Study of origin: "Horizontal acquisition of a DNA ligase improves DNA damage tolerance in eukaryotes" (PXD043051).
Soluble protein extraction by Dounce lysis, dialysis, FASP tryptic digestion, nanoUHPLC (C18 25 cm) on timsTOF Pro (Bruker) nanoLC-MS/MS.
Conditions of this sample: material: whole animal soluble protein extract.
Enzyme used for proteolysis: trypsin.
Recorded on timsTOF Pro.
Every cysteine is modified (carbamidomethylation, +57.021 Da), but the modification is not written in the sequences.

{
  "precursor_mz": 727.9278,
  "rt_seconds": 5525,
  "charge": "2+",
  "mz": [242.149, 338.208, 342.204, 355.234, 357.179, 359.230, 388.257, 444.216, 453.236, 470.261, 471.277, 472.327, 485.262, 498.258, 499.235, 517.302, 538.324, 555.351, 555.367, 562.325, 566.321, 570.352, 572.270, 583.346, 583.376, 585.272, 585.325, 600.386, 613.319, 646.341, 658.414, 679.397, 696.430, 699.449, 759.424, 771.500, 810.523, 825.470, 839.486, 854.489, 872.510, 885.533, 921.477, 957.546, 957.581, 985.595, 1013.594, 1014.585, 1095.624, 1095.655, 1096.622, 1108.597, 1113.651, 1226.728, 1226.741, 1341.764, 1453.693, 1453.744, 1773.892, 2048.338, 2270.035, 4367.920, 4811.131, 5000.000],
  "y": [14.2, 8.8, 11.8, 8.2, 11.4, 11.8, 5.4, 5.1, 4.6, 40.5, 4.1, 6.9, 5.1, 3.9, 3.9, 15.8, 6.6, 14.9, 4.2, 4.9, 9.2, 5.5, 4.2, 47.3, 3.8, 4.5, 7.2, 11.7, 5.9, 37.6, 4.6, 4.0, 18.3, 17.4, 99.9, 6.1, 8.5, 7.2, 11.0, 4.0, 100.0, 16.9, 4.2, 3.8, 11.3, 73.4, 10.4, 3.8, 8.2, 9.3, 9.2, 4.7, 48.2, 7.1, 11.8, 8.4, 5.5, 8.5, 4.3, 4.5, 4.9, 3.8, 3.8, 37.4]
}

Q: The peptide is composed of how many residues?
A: 12 residues in total.

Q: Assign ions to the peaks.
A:
* 242.149 = int. IQ
* 342.204 = b(3)
* 355.234 = int. IQL
* 357.179 = int. DIQ
* 388.257 = y(3)
* 453.236 = b(4)-NH3
* 470.261 = b(4)
* 485.262 = int. ILEE
* 517.302 = y(4)
* 555.351 = a(5)
* 566.321 = b(5)-NH3
* 583.346 = b(5)
* 646.341 = y(5)
* 679.397 = b(6)-NH3
* 696.430 = b(6)
* 759.424 = y(6)
* 872.510 = y(7)
* 985.595 = y(8)
* 1096.622 = y(9)-NH3
* 1113.651 = y(9)
* 1226.741 = y(10)
* 1341.764 = y(11)

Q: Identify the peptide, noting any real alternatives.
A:
1) IDIQLILEEIQK (0.99)
Another precursor seems to contribute: DSLQQWVQLLAR, 2+, precursor 728.90. Ions: y(4) 472.327, b(5) 572.270, y(5) 600.386, y(6) 699.449, y(7) 885.533, y(8) 1013.594